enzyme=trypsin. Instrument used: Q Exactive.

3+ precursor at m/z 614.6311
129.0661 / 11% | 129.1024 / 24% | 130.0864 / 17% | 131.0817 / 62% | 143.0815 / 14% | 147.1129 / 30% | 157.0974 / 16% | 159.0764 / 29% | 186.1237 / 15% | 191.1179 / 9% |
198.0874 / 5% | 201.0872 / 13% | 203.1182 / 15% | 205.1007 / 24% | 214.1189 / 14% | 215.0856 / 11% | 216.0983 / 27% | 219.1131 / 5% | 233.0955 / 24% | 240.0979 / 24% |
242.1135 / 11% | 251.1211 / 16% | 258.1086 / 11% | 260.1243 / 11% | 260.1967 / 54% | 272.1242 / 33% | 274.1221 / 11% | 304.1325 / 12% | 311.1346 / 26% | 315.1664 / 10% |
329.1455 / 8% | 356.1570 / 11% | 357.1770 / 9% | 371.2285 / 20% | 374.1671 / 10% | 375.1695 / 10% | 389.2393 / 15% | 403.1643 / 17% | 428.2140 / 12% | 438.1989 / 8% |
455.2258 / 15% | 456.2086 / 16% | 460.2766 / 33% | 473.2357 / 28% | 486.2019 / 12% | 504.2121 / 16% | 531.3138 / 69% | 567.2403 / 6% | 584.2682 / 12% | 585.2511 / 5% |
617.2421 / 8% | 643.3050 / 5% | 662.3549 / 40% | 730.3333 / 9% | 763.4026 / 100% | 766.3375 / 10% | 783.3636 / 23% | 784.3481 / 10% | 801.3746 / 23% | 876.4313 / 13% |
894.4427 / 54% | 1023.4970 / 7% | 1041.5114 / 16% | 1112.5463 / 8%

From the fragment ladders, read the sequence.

With m/z 614.6311 and charge 3+, the precursor has a neutral mass of 1840.871 Da.

From the C-terminus, the y series, with water plus one proton (19.018) as its origin:
y1 147.1129: +128.0951 = K
y2 260.1967: +113.0838 = L/I
y3 389.2393: +129.0426 = E
y4 460.2766: +71.0373 = A
y5 531.3138: +71.0372 = A
y6 662.3549: +131.0411 = M
y7 763.4026: +101.0477 = T
y8 894.4427: +131.0401 = M
y9 1041.5114: +147.0687 = F
y10 1112.5463: +71.0349 = A
From the end of the y ladder to the whole peptide (MH+): 729.33 = a gap, left open

In the b series, reading runs from the N-terminus and begins at a proton (1.007):
b2 159.0764: +158.0691 = a gap that could be A + S, or G + T
b3 260.1243: +101.0479 = T
b4 374.1671: +114.0428 = N
b5 473.2357: +99.0686 = V
b7 730.3333: +257.0976 = a gap that could be A + W, or C(+57.02) + P, or E + Q
b8 801.3746: +71.0413 = A

Together the steps give <gap 158.0691>TNV<gap 257.0976>AFMTMAAELK, with each open stretch written as its mass. Leu and Ile weigh the same, so both are written L.

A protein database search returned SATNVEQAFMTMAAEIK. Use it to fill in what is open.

- SA: calculated 158.069, observed 158.0691
- EQ: calculated 257.101, observed 257.0976
Whole peptide: calculated 1840.870 Da, measured 1840.871.

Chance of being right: 99%
Ions assigned: 763.4026: y7; 531.3138: y5; 131.0817: a2; 894.4427: y8; 260.1967: y2; 662.3549: y6; 460.2766: y4; 272.1242: internal AAE; 147.1129: y1; 159.0764: b2; 473.2357: b5; 216.0983: internal TN; 311.1346: internal EQA-H2O; 205.1007: internal MT-CO; 233.0955: internal MT; 240.0979: internal EQ-H2O; 129.1024: y1-H2O; 801.3746: b8; 783.3636: b8-H2O; 371.2285: y3-H2O; 403.1643: internal MAAE; 130.0864: y1-NH3; 1041.5114: y9; 456.2086: b5-NH3; 455.2258: b5-H2O; 186.1237: internal NV-CO; 389.2393: y3; 214.1189: internal NV; 143.0815: internal AA; 876.4313: y8-H2O; 201.0872: internal AE; 304.1325: internal TMA; 584.2682: b6-H2O; 428.2140: internal VEQA; 260.1243: b3; 356.1570: b4-H2O; 274.1221: internal MAA; 258.1086: internal EQ; 242.1135: b3-H2O; 215.0856: internal MT-H2O; 375.1695: internal TMAA; 784.3481: b8-NH3; 374.1671: b4; 315.1664: internal TNV; 357.1770: internal VEQ; 730.3333: b7; 191.1179: internal AF-CO; 1112.5463: y10; 329.1455: internal EQA; 1023.4970: y9-H2O; 585.2511: b6-NH3; 198.0874: internal TN-H2O; 219.1131: internal AF